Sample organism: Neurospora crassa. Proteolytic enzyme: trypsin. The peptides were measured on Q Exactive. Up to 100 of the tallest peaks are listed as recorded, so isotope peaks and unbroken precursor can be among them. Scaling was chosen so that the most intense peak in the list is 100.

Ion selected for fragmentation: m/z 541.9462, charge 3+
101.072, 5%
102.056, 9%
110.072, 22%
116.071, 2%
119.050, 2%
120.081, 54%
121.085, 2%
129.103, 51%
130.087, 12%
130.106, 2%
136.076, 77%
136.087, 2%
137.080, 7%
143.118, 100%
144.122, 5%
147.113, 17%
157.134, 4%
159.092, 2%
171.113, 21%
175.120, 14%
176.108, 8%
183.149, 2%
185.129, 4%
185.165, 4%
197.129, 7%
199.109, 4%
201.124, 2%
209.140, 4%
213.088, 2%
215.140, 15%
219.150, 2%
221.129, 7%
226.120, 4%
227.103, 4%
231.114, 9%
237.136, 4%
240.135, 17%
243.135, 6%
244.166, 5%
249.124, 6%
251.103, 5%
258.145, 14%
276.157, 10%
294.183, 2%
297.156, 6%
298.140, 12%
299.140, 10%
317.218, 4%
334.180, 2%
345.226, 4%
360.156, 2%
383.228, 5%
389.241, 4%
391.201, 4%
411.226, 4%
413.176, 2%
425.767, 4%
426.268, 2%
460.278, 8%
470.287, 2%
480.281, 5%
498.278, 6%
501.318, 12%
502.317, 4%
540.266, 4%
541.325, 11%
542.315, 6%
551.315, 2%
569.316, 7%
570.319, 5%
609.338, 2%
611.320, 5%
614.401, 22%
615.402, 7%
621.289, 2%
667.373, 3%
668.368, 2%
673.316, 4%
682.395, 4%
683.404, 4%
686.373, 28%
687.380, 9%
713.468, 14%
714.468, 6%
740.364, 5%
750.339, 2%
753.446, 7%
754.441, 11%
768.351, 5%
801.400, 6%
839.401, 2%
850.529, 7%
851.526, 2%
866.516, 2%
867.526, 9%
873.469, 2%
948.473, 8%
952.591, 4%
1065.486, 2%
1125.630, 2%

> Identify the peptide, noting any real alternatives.
AVFTEKFDPEAIEK, very strong, 99%

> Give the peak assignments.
[(143.118, "a2"), (120.081, "immonium F"), (129.103, "y1-H2O"), (686.373, "y6"), (171.113, "b2"), (147.113, "y1"), (258.145, "y2-H2O"), (130.087, "y1-NH3"), (298.140, "internal PEA"), (276.157, "y2"), (687.380, "y6 isotope"), (102.056, "immonium E"), (460.278, "y4"), (948.473, "y8"), (801.400, "y7"), (144.122, "a2 isotope"), (389.241, "y3"), (411.226, "internal PEAI"), (540.266, "internal PEAIE"), (391.201, "internal KFD"), (121.085, "immonium F isotope"), (130.106, "y1-H2O isotope"), (360.156, "internal FDP"), (668.368, "y6-H2O")]